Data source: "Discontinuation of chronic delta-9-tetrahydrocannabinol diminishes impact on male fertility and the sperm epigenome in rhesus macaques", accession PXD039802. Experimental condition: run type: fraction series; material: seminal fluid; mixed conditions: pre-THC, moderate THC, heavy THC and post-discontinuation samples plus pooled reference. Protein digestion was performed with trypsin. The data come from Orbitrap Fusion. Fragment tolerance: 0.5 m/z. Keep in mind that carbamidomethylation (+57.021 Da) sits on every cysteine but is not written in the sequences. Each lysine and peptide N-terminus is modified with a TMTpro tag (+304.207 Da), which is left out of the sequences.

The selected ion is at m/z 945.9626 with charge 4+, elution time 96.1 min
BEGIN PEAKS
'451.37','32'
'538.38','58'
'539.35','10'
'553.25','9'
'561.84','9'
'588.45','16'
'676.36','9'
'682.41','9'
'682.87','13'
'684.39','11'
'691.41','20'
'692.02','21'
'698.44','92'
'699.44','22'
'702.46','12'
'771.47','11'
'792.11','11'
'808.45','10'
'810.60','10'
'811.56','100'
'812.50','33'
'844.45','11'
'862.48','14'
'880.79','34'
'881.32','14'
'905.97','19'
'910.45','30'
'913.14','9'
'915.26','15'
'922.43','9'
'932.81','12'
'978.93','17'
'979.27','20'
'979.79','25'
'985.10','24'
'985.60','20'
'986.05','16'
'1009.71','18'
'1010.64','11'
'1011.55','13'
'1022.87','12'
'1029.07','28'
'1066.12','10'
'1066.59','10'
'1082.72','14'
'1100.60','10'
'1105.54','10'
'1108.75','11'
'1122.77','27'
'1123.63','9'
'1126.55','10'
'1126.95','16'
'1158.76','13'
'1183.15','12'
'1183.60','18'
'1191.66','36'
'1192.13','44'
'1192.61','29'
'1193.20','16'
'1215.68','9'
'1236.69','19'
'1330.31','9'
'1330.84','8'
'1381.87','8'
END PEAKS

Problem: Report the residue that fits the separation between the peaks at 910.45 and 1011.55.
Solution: The peaks are 101.10 apart, matching threonine (T) with residue mass 101.05.

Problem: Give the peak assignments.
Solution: 451.37 = y1 | 538.38 = y2 | 539.35 = y2 13C | 588.45 = b3 | 691.41 = y10++ | 698.44 = y3 | 699.44 = y3 13C | 702.46 = b4 | 811.56 = y4 | 812.50 = y4 13C | 862.48 = b5 | 910.45 = y5 | 1009.71 = b6 | 1010.64 = b6 13C | 1011.55 = y6 | 1066.12 = y16++ | 1100.60 = b16++ | 1122.77 = b7 | 1123.63 = b7 13C | 1158.76 = y18++ | 1191.66 = b18-H2O++ | 1215.68 = y19++ | 1236.69 = b8 | 1330.31 = y21++ | 1381.87 = y10

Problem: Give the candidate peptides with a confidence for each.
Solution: LAVNCFLNDNGQCQCTSIGAQNTVLCSK
ID confidence: very high, 99%
Other contenders: -

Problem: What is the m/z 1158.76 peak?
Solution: The peak at m/z 1158.76 belongs to y18++, i.e. the last 18 residues (GQCQCTSIGAQNTVLCSK), charge 2+.

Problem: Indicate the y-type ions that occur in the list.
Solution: y1, y2, y3, y4, y5, y6, y10, y16, y18, y19 and y21.

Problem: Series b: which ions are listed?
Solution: b3, b4, b5, b6, b7, b8 and b16.

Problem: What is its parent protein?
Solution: Epithelial cell adhesion molecule (TACSTD1, Q1WER1), residues 34 to 61 (shared; other genes: 2).